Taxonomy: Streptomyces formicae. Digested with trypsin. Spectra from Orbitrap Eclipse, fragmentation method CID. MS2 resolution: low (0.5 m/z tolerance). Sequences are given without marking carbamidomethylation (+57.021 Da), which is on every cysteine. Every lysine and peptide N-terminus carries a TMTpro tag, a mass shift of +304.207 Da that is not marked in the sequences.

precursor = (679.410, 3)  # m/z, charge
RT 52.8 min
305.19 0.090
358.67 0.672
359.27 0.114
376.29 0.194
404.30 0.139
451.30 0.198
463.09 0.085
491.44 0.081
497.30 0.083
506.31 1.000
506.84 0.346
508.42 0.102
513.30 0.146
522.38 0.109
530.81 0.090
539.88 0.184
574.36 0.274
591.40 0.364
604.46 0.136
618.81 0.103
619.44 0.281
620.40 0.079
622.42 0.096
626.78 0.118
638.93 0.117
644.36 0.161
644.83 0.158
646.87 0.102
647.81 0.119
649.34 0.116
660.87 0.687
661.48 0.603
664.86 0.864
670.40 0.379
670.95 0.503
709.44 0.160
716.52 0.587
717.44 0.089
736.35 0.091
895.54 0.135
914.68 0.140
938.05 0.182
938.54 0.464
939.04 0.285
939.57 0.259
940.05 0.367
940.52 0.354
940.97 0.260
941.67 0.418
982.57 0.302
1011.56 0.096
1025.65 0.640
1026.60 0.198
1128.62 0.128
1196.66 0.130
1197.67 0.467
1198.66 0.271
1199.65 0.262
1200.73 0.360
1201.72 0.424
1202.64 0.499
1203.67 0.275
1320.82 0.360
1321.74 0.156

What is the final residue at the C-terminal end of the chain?
Lysine (K)

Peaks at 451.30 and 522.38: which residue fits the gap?
The spacing of 71.08 matches alanine (A), whose residue mass is 71.04.

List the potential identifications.
- ARPTPPTPPTPPAK | 99%

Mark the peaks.
376.29 b1 | 451.30 y1 | 463.09 b6(2+) | 506.31 y7(2+) | 513.30 b7(2+) | 522.38 y2 | 619.44 y3 | 620.40 y3 isotope | 660.87 b10(2+) | 709.44 b11(2+) | 716.52 y4 | 717.44 y4 isotope | 914.68 y6 | 1011.56 y7 | 1025.65 b7 | 1026.60 b7 isotope | 1320.82 b10 | 1321.74 b10 isotope